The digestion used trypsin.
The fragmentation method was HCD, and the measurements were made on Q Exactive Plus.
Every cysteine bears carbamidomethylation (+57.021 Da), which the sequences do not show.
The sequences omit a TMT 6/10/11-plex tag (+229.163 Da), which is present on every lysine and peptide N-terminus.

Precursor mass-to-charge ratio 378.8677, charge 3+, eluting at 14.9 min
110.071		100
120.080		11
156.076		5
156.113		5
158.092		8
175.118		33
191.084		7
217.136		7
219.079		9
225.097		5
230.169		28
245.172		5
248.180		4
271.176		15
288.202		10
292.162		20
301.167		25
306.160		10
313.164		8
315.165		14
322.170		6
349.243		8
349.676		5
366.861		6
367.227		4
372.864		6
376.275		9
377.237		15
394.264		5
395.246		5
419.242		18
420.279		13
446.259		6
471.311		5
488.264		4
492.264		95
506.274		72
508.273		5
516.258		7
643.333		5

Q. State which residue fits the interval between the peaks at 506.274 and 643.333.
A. The residue matching the gap of 137.059 is histidine (H), residue mass 137.059.

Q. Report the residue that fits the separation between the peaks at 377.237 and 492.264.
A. The step is 115.027; asparagine (N) with deamidation has residue mass 115.027 and matches it.

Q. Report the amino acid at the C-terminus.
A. Residue: arginine (R).

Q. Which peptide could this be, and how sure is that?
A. FN(deam)HSMIR - 0.99

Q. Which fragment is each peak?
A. 175.12 (y1), 288.20 (y2), 419.24 (y3), 506.27 (y4), 643.33 (y5), 322.17 (y5(2+)), 377.24 (b1), 492.26 (b2), 315.17 (b3(2+)), 158.09 (y1-NH3), 271.18 (y2-NH3), 488.26 (y4-H2O), 313.16 (y5-H2O(2+)), 306.16 (b3-H2O(2+)), 349.68 (b4-H2O(2+)), 349.24 (a1), 372.86 (precursor-H2O(3+)), 191.08 (int SM-CO), 219.08 (int SM), 225.10 (int HS), 110.07 (immonium H), 120.08 (immonium F), 230.17 (intact tag)